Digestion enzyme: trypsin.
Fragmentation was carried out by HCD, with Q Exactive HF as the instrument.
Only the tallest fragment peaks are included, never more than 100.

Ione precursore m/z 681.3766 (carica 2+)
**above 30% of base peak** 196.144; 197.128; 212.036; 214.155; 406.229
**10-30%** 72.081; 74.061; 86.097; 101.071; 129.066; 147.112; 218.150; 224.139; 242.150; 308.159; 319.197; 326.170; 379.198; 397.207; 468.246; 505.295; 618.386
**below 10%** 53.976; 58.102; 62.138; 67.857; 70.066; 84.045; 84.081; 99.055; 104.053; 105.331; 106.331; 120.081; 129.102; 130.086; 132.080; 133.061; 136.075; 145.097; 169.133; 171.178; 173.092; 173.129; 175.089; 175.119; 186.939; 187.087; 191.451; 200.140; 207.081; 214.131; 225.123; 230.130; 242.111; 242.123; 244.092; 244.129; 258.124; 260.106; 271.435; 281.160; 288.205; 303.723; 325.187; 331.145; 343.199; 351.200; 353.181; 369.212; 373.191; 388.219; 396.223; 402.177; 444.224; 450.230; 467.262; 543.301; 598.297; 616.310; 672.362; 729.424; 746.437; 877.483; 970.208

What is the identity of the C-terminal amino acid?
Lysine, written K.

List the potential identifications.
QITAAMQLVSTAK [confident, 99%]

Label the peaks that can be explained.
mz,ion
147.112,y1+
218.150,y2+
319.197,y3+
406.229,y4+
505.295,y5+
618.386,y6+
746.437,y7+
877.483,y8+
242.150,b2+
343.199,b3+
616.310,b6+
129.102,y1-H2O+
130.086,y1-NH3+
200.140,y2-H2O+
388.219,y4-H2O+
729.424,y7-NH3+
224.139,b2-H2O+
225.123,b2-NH3+
325.187,b3-H2O+
326.170,b3-NH3+
396.223,b4-H2O+
397.207,b4-NH3+
467.262,b5-H2O+
468.246,b5-NH3+
598.297,b6-H2O+
101.071,a1+
214.155,a2+
672.362,parent-H2O++
145.097,int(TA-CO)
173.092,int(TA)
244.129,int(TAA)
260.106,int(MQ)
331.145,int(AMQ)
373.191,int(MQL)
444.224,int(AMQL)
72.081,V immonium
74.061,T immonium
84.045,Q-NH3 immonium
84.081,K-NH3 immonium
86.097,L/I immonium
104.053,M immonium